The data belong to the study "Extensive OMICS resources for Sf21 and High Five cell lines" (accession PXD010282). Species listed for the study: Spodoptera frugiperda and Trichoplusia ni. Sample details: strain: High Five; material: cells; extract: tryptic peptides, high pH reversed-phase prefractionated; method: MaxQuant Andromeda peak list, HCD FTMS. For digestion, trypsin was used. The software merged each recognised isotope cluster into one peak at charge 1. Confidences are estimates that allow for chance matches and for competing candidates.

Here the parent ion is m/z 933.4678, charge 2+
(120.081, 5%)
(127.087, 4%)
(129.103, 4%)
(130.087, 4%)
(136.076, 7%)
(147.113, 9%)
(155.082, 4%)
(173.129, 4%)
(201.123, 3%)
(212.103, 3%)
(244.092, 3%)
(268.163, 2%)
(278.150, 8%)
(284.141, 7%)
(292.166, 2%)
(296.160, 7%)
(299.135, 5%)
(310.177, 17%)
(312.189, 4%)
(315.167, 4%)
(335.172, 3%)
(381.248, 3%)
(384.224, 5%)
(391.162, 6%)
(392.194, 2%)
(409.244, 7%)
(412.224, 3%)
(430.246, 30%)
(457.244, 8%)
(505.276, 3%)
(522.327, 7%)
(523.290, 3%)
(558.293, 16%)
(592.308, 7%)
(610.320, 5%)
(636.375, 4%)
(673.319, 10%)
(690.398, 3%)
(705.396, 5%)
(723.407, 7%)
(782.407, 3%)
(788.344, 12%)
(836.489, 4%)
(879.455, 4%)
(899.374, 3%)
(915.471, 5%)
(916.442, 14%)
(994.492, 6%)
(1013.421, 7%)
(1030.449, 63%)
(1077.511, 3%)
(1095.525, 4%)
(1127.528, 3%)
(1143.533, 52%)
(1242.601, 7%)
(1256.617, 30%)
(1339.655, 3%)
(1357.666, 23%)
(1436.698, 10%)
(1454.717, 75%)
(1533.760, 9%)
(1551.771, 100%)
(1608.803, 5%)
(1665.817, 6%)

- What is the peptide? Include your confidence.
  - LSGGPPTLINQDDTFYK: 0.99

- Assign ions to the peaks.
  1551.771 is y13, 1454.717 is y12, 1030.449 is y8, 1143.533 is y9, 1256.617 is y10, 1357.666 is y11, 310.177 is y2, 558.293 is y4, 788.344 is y6, 673.319 is y5, 1436.698 is y12-H2O, 147.113 is y1, 1533.760 is y13-H2O, 457.244 is y3, 278.150 is internal PPT-H2O, 723.407 is b8, 522.327 is internal PPTLI, 136.076 is immonium Y, 1013.421 is y8-NH3, 409.244 is internal PPTL, 296.160 is internal PPT, 592.308 is b7-H2O, 1665.817 is y15, 299.135 is internal SGGP, 384.224 is a5, 705.396 is b8-H2O, 120.081 is immonium F, 610.320 is b7, 1608.803 is y14, 127.087 is internal GP-CO, 129.103 is y1-H2O, 636.375 is internal PPTLIN, 155.082 is internal GP, 130.087 is y1-NH3, 836.489 is b9, 173.129 is a2, 315.167 is b4, 212.103 is internal GGP, 899.374 is y7-NH3, 412.224 is b5, 201.123 is b2, 1339.655 is y11-H2O, 244.092 is internal QD, 292.166 is y2-H2O

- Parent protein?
  Uncharacterized protein LOC113505476 (LOC113505476, A0A7E5WT75, Trichoplusia ni), residues 42 to 58.